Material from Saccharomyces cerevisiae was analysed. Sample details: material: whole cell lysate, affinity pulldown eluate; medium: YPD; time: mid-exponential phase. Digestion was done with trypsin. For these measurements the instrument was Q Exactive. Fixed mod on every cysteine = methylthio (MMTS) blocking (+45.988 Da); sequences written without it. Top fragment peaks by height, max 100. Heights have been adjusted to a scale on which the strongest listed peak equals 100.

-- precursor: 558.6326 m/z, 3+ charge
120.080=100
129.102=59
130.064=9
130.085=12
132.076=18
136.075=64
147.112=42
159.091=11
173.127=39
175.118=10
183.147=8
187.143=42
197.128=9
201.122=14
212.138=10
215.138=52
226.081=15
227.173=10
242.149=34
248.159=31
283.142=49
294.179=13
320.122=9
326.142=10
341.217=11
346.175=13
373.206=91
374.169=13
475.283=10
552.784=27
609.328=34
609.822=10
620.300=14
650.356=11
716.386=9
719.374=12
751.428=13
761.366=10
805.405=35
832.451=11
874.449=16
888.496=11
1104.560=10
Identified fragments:
- y(1)+ +K, 147.112
- y(2)+ +T, 248.159
- y(4)+ +NI, 475.283
- y(6)+ +YL, 751.428
- y(7)+ +H, 888.496
- y(9)+ +SE, 1104.560
- y(9)++, 552.784
- y(10)++ +L, 609.328
- y(12)++ +TI, 716.386
- y(1)-H2O+, 129.102
- y(1)-NH3+, 130.085
- b(2)-NH3+, 226.081
- b(3)-H2O+, 326.142
- LNI internal, 341.217
- immonium Y, 136.075
Best match: NQTILSEHYLNITK [secure]
Modified residues: none | Formula: C74H120N20O24 | Matched intensity: 35% | Bond coverage: 8 of 13 | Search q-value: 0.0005 | Protein match: ATP-dependent RNA helicase HCA4 (HCA4, P20448) | Position in protein: 542-555 | Taxon: Saccharomyces cerevisiae | Residues whose order the peaks leave open: N1-Q2, T3-I4, S6-E7, Y9-L10, N11-I12